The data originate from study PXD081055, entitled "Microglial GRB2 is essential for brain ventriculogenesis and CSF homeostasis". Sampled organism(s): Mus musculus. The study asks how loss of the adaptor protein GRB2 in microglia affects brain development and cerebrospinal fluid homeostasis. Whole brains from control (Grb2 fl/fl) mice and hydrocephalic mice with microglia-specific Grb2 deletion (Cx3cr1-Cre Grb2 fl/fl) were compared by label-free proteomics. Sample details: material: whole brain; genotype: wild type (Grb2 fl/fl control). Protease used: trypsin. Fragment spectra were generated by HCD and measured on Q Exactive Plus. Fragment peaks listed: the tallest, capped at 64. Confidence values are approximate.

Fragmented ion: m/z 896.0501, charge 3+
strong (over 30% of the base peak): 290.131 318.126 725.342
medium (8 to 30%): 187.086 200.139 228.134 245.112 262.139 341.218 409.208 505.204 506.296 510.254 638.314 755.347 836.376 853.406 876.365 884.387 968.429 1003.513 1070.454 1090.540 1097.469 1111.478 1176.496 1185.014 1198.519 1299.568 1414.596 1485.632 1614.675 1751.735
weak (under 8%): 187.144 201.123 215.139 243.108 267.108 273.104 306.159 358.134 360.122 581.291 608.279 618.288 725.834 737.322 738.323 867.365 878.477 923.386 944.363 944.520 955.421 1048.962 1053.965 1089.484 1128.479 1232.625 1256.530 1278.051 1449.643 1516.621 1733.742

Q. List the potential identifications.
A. MWFDNQIHEADTTEDQSGATFDK
Probability correct: 99%
Also possible: none in contention

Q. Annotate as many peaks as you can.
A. 290.13 a2, 318.13 b2, 725.34 y7, 1185.01 y21 2+, 968.43 y9, 638.31 y6, 1485.63 y14, 510.25 y4, 853.41 y8, 1751.74 y16, 1097.47 y10, 836.38 y8-NH3, 1299.57 y12, 1614.68 y15, 409.21 y3, 505.20 internal FDNQ, 245.11 y2-NH3, 262.14 y2, 876.37 y16 2+, 1414.60 y13, 1198.52 y11, 1176.50 y21-NH3 2+, 1111.48 y20 2+, 1053.97 y19 2+, 581.29 y5, 1278.05 y22 2+, 243.11 internal NQ, 867.37 y16-H2O 2+, 358.13 internal DNQ, 267.11 internal HE

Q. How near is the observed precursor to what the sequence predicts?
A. m/z (calc) = 896.0503; error = -0.2 ppm.

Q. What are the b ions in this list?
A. b2.